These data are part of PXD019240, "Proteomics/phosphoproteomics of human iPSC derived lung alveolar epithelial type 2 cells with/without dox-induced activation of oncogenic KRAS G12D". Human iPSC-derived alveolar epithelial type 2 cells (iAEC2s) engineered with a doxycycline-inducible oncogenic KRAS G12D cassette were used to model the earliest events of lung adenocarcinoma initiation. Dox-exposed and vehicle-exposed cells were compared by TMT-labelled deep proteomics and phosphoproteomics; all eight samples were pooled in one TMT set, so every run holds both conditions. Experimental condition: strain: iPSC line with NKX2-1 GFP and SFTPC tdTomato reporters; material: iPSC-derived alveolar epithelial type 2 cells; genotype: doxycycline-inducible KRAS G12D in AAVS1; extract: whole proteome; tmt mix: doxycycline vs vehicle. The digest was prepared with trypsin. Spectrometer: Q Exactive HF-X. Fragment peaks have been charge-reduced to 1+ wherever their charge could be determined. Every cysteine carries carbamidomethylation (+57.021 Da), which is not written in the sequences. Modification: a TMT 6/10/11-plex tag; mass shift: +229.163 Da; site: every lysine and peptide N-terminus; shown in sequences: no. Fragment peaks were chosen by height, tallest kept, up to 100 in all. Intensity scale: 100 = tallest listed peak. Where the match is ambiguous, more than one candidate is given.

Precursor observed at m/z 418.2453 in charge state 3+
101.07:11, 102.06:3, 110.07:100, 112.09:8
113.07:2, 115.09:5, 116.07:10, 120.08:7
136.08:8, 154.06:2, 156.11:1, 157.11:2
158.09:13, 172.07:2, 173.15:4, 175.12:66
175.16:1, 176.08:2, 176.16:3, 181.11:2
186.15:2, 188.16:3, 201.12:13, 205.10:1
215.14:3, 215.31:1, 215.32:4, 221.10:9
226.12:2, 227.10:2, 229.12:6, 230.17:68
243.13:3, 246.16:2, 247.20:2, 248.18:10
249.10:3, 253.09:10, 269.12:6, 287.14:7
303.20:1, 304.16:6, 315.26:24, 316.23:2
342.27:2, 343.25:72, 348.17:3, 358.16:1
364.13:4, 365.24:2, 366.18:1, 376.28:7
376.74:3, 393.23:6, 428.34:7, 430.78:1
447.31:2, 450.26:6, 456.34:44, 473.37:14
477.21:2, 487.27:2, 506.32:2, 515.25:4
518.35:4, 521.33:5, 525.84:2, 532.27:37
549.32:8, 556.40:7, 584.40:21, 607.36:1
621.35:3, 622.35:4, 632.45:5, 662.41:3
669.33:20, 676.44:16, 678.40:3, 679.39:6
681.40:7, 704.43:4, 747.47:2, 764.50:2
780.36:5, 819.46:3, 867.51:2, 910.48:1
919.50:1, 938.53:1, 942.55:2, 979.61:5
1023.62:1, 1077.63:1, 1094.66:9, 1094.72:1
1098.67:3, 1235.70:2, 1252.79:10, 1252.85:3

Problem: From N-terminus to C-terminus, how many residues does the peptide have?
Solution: Length: 8 residues.

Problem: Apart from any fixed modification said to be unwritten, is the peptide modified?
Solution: The answer is no.

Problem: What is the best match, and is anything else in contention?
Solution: LLQHDLER
Reliability: confident

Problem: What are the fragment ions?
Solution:
imm(H)	110.07
b1	343.25
whole tag	230.17
y1	175.12
b2	456.34
y4	532.27
a1	315.26
b3	584.40
y5	669.33
y1-17	158.09
int. DL-28	201.12
imm(Q)	101.07
int. HD	253.09
imm(R-17)	112.09
y2-17	287.14
a2	428.34
a3	556.40
y2	304.16
int. DL	229.12
y6-17	780.36
b4-17	704.43
y4-17	515.25
int. LE	243.13
int. LE-28	215.14
imm(E)	102.06
b5-17	819.46
y1-18	157.11
int. DLE	358.16
int. HDL	366.18
y7	910.48